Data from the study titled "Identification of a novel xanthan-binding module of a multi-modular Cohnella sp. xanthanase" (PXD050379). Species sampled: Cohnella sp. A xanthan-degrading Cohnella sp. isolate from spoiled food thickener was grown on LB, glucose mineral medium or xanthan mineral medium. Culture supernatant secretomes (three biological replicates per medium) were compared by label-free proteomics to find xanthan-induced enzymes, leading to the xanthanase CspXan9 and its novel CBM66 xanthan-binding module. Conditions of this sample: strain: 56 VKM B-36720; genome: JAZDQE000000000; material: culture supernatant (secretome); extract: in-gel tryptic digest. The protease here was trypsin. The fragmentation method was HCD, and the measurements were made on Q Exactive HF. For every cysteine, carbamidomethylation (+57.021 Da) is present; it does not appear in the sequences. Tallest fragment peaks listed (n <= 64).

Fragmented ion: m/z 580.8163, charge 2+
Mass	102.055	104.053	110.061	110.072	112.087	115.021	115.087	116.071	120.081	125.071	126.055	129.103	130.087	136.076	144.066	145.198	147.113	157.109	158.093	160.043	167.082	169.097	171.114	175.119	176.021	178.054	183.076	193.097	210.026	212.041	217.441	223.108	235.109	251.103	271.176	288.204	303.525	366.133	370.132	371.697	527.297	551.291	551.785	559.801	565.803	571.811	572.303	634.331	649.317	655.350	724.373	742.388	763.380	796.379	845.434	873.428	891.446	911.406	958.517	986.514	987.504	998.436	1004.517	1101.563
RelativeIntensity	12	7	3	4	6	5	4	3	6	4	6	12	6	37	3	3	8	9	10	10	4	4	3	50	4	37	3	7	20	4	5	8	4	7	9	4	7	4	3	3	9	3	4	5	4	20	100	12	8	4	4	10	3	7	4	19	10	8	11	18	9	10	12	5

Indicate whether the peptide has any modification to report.
No reportable modification.

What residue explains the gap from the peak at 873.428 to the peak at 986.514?
That is a gap of 113.086, so it matches leucine or isoleucine (L/I) (residue mass 113.084).

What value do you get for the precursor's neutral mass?
By the relation M = (m/z − 1.00728) × 2, M is 1159.618 Da.

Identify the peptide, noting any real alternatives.
RIQEGASMLR (prob. 0.99)

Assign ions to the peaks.
Imm-E at 102.055, Imm-M at 104.053, Imm-R-NH3 at 112.087, y1-H2O at 157.109, y1-NH3 at 158.093, y1 at 175.119, y2-NH3 at 271.176, y2 at 288.204, b7²⁺ at 371.697, b4 at 527.297, precursor-H2O²⁺ at 571.811, precursor-NH3²⁺ at 572.303, y6 at 634.331, b6 at 655.350, b7-H2O at 724.373, b7 at 742.388, y7 at 763.380, a8 at 845.434, b8 at 873.428, y8 at 891.446, a9 at 958.517, b9 at 986.514, y9-NH3 at 987.504, y9 at 1004.517

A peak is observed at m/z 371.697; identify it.
m/z 371.697 corresponds to b7²⁺, i.e. the first 7 residues (RIQEGAS), charge 2+.

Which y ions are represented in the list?
y1, y2, y6, y7, y8 and y9.

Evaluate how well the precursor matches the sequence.
By calculation the m/z is 580.8139, which means an error of +4.2 ppm.